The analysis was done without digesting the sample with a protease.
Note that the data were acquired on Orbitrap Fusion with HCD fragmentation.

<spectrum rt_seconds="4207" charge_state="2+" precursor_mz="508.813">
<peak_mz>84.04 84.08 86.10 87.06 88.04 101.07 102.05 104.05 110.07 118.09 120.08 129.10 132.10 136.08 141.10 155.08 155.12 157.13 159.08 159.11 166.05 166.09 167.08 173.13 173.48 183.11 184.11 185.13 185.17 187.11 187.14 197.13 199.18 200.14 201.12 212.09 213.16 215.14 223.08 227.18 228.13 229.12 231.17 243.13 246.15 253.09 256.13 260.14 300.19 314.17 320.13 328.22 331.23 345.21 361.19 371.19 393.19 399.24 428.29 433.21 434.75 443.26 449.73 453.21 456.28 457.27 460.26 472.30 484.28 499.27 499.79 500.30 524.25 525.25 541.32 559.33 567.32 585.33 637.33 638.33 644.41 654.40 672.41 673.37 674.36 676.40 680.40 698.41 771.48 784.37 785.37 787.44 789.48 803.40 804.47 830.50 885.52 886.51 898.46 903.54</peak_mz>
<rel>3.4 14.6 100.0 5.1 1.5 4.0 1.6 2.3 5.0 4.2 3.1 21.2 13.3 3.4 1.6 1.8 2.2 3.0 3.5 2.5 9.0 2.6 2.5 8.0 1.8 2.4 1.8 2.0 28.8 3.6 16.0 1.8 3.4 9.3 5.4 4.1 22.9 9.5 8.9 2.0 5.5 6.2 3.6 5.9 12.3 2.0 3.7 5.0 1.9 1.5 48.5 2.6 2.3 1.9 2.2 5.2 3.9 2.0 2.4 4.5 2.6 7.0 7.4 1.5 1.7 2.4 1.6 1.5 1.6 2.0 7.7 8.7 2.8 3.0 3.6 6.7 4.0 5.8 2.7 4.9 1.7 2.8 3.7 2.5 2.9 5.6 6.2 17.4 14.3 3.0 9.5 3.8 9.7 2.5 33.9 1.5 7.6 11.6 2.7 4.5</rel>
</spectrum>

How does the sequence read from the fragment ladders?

Precursor (2+) at m/z 508.813: neutral mass 1015.611 Da.

With water plus a proton (19.018) as the starting point, the y ladder from the C-terminus reads:
y1 132.10: +113.08 = L/I
y2 246.15: +114.05 = N
y3 345.21: +99.06 = V
y? 804.47: +459.26 = a stretch of undetermined residues
y? 903.54: +99.07 = V
End of the y ladder to MH+: 113.08 = L/I

b ladder (N-terminus first), start = proton (1.007):
b2 213.16: +212.15 = a gap (could be L/I + V, in either order)
b4 472.30: +259.14 = a gap (could be K + M, in either order)
b5 559.33: +87.03 = S
b6 672.41: +113.08 = L/I
b7 771.48: +99.07 = V
b8 885.52: +114.04 = N
End of the b ladder to MH+ - H2O: 113.09 = L/I

Result: LV<259.14>SLVNL, incomplete where a mass is shown. Any L could be I.

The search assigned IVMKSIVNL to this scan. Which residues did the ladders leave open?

259.14 = MK (calculated 259.135)
The whole peptide comes to 1015.610 Da, against 1015.611 measured.

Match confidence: 0.99
Interpreted peaks:
y1	132.10
y2	246.15
y3	345.21
y7	804.47
y8	903.54
b2	213.16
b4	472.30
b5	559.33
b6	672.41
b7	771.48
b8	885.52
b8++	443.26
y2-H2O	228.13
y2-NH3	229.12
y7-NH3	787.44
y8-NH3	886.51
b5-H2O	541.32
b6-H2O	654.40
b8-NH3++	434.75
a2	185.17
p-NH3++	500.30
int(SI-CO)	173.13
int(SI-H2O)	183.11
int(SI)	201.12
int(MK)	260.14
int(SIV)	300.19
int(KSIV)	428.29
int(MKSI)	460.26
Imm-K-NH3	84.08
Imm-L/I	86.10
Imm-N	87.06
Imm-M	104.05
Likely also present: TILEQIPGM(ox) (2+), giving y1 166.05, b2 215.14, y2 223.08, y3 320.13, b3 328.22, y4 433.21, b4 457.27, b5 585.33, b6 698.41, y7 803.40